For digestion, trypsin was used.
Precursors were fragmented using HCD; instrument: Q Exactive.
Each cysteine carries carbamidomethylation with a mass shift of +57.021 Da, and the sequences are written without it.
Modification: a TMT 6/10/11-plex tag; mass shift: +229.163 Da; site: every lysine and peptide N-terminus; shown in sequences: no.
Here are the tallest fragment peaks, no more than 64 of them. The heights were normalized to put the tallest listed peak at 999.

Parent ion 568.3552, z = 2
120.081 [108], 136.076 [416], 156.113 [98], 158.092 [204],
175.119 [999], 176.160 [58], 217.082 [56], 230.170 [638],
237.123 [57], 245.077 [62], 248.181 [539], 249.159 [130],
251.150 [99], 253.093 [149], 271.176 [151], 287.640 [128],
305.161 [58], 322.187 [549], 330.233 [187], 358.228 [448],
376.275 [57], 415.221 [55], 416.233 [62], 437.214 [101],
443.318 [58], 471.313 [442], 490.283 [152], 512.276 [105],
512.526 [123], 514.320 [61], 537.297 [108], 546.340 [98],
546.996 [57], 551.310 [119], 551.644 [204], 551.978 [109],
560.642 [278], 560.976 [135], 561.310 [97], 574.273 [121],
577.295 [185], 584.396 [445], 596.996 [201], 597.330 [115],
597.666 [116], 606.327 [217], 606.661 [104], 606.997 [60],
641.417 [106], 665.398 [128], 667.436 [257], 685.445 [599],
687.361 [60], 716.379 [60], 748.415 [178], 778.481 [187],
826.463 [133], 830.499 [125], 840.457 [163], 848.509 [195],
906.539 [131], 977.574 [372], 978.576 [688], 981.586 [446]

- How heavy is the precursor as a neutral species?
  Subtract 1.00728 from the m/z and multiply the result by 2: 1134.696 Da.

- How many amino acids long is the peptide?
  7 amino acid residues.

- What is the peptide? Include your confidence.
  QLLTYIR
Conf.: high

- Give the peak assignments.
  175.119 (y1), 665.398 (y5), 778.481 (y6), 358.228 (b1), 471.313 (b2), 584.396 (b3), 685.445 (b4), 848.509 (b5), 158.092 (y1-NH3), 271.176 (y2-NH3), 667.436 (b4-H2O), 830.499 (b5-H2O), 330.233 (a1), 443.318 (a2), 136.076 (imm(Y)), 230.170 (whole tag)

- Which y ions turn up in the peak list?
  y1, y5 and y6.

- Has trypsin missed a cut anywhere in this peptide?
  No missed sites.

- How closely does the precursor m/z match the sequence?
  Referenced to the computed m/z of 568.3555, the error is -0.5 ppm.

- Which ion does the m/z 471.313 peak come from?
  At m/z 471.313 the ion is b2, which denotes the first 2 residues (QL), charge 1+.